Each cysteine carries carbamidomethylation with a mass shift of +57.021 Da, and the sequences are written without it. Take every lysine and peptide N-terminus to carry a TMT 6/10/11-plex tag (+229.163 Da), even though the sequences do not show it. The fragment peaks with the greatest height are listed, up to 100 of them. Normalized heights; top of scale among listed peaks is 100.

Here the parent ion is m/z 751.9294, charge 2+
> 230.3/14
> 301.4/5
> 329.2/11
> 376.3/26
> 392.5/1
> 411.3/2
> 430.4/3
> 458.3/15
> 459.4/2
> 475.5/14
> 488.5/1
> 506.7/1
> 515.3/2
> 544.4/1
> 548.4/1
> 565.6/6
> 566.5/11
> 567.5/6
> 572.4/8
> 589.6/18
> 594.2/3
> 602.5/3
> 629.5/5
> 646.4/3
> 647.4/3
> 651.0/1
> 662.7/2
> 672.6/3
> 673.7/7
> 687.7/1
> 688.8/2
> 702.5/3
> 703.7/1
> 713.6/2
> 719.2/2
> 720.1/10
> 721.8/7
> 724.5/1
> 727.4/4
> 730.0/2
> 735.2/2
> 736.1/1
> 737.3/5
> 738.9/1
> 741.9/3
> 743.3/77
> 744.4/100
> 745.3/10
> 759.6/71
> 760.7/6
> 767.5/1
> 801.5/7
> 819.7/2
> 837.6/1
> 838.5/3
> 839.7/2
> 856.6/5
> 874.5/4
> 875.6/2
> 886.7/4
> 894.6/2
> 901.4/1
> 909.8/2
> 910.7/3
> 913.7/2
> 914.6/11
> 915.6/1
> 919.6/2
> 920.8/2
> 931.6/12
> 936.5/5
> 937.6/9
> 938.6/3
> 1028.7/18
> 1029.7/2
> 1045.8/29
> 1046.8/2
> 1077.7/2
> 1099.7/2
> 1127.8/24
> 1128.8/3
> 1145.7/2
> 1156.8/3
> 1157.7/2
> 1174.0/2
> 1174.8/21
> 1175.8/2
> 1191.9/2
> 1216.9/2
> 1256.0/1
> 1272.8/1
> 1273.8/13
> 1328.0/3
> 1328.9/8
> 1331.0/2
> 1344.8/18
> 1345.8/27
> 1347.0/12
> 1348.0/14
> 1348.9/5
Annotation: y1 +K = 376.3 | y2 +V = 475.5 | y3 +N = 589.6 | y4 +I = 702.5 | y5 +G = 759.6 | y6 +D = 874.5 | y7 +G = 931.6 | y8 +N = 1045.8 | y9 +E = 1174.8 | b1 +V = 329.2 | b2 +E = 458.3 | b3 +N = 572.4 | b4 +G = 629.5 | b5 +D = 744.4 | b6 +G = 801.5 | b7 +I = 914.6 | b8 +N = 1028.7 | b9 +V = 1127.8 | y6-H2O = 856.6 | y9-H2O = 1156.8 | b5-NH3 = 727.4 | a1 = 301.4 | a2 = 430.4 | precursor-H2O++ = 743.3 | b2 iso1 = 459.4 | b5 iso1 = 745.3 | y5 iso1 = 760.7 | y6 iso1 = 875.6 | b7 iso1 = 915.6 | b8 iso1 = 1029.7 | y8 iso1 = 1046.8 | b9 iso1 = 1128.8 | y9 iso1 = 1175.8
Sequence: VENGDGINVK - low, 50%; else VENGDGLNVK - low, 50%

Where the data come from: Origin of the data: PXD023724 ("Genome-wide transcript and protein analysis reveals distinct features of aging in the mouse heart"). The sample was sourced from Mus musculus. Digestion was done with trypsin. How were the spectra acquired? On Orbitrap Fusion, using CID. Fragment tolerance: 0.5 m/z.